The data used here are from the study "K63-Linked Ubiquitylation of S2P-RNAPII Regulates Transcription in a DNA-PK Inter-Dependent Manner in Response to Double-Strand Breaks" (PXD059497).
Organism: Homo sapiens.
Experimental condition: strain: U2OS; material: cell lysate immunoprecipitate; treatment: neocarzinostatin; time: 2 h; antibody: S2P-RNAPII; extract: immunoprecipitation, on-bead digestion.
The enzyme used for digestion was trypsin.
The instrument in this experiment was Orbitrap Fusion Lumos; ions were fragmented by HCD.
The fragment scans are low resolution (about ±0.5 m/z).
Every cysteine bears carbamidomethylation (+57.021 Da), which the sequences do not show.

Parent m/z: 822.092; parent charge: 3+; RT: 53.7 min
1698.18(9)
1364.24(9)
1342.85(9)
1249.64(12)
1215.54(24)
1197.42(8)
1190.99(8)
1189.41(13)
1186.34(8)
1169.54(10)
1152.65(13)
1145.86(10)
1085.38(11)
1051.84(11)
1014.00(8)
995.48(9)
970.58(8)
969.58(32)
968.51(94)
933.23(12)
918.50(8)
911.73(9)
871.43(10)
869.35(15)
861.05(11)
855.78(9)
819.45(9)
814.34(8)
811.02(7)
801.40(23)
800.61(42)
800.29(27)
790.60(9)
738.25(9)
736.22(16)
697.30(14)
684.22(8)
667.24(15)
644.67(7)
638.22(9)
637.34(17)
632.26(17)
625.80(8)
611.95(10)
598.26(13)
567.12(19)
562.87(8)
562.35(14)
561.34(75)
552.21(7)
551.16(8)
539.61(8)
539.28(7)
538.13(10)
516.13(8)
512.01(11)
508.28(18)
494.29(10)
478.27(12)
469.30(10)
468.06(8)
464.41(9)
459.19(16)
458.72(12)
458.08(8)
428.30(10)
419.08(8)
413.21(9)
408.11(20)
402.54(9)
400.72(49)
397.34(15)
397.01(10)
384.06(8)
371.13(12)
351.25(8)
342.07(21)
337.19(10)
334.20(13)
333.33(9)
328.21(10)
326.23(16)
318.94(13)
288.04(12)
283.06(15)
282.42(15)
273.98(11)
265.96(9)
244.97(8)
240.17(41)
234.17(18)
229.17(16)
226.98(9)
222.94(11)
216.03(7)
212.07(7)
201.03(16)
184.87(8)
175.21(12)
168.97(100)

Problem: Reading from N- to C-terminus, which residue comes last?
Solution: Lysine, K.

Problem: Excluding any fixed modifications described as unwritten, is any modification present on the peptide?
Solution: No.

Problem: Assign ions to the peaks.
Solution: 234.17 -> y2; 333.33 -> y3; 561.34 -> y5; 632.26 -> y6; 800.61 -> y8; 400.72 -> y8^2+; 871.43 -> y9; 968.51 -> y10; 1152.65 -> y12; 1249.64 -> y13; 625.80 -> y13^2+; 478.27 -> b4; 288.04 -> b5^2+; 819.45 -> b7; 458.72 -> b8^2+; 508.28 -> b9^2+; 1215.54 -> b11; 216.03 -> y2-18; 1197.42 -> b11-18; 562.35 -> y5 13C; 969.58 -> y10 13C

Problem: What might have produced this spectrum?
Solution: FAKMPDEPVEAPALPAPAAPMVSK, probability 99%

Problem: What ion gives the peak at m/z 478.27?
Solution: The identity of the m/z 478.27 peak is b4: the first 4 residues (FAKM), charge 1+.